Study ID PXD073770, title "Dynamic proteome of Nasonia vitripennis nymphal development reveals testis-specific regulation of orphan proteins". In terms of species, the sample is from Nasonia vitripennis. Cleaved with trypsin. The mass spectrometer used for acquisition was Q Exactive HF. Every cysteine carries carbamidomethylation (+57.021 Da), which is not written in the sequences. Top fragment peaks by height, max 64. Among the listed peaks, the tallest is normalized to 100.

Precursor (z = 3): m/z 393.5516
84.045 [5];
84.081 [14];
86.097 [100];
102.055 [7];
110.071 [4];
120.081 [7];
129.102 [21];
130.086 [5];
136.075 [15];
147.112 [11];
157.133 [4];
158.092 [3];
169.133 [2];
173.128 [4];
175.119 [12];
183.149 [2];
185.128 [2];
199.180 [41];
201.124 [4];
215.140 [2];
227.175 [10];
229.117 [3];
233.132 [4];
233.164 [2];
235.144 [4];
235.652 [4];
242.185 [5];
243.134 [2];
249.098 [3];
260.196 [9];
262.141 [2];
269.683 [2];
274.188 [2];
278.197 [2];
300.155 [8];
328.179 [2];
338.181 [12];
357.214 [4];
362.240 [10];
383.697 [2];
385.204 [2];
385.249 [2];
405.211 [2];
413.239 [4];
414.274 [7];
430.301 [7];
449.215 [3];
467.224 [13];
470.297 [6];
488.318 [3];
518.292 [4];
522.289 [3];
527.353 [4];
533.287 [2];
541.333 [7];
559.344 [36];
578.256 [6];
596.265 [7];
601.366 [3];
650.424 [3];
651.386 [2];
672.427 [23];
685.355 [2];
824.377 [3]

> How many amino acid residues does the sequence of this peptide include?
9 residues in total.

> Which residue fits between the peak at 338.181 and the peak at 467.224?
For a gap of 129.043, the match is glutamate (E), with residue mass 129.043.

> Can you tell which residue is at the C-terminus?
Arginine [R].

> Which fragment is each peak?
imm. E-H2O 84.05; imm. K-NH3 84.08; imm. L/I 86.10; imm. E 102.06; imm. Y 136.08; y1-NH3 158.09; b3-H2O(2+) 169.13; y1 175.12; b4(2+) 235.65; b2 242.19; y2 338.18; internal-KID 357.21; y3-H2O 449.22; y3 467.22; b4 470.30; y4-H2O 578.26; y4 596.27; y6 824.38

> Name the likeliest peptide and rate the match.
IKIDIEEYR
Reliability: 99%

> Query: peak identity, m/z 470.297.
m/z 470.297 = b4; the first 4 residues (IKID), charge 1+.

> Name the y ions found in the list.
y1, y2, y3, y4 and y6.